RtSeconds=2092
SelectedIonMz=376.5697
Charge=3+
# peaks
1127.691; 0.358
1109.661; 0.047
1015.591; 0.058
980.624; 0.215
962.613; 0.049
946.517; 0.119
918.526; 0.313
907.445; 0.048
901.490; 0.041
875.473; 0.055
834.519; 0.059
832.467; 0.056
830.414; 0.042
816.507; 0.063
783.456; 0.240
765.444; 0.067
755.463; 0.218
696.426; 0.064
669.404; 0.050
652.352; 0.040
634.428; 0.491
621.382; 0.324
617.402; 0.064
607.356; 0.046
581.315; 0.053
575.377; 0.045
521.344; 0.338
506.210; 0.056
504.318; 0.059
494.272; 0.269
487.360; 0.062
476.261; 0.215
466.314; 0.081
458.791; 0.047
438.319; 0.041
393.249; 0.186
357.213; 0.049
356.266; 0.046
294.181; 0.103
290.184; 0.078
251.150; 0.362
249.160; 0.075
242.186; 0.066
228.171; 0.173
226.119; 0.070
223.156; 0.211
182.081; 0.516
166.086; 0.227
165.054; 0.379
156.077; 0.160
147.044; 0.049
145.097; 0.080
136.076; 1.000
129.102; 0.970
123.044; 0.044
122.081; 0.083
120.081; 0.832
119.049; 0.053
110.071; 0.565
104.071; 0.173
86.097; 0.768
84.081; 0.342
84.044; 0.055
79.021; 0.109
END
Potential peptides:
- HLKDIKVKF (confidence 99%)
Elemental formula: C54H90N14O12 | Share of listed intensity explained: 49% | Bonds covered: 6 of 8 | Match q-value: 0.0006 | Stretches of unproven order: H1-L2, K3-D4
Annotation:
K-NH3 immonium: 84.081
L/I immonium: 86.097
H immonium: 110.071
F immonium: 120.081
y1: 166.086
a2: 223.156
KV internal: 228.171
LK internal: 242.186
b2: 251.150
y2: 294.181
KVK internal: 356.266
LKD internal: 357.213
y3: 393.249
b4-H2O: 476.261
b4: 494.272
y4-NH3: 504.318
y4: 521.344
b5: 607.356
y5-NH3: 617.402
y5: 634.428
b7-H2O: 816.507
b7: 834.519
b8: 962.613
precursor: 1127.691

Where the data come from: The study covers Homo sapiens and Human immunodeficiency virus 1. Recorded for this sample: strain: CD4.221-C*12:02; material: B lymphoblastoid cells; treatment: HIV-1 NL4-3 PolV472A infection; genotype: virus Pol V472A mutant; time: 3 days post infection; extract: HLA class I peptides (W6/32 immunoprecipitation); fraction: odd fraction pool. Digestion: none; peptides measured without protease treatment. Instrument for these spectra: Q Exactive HF.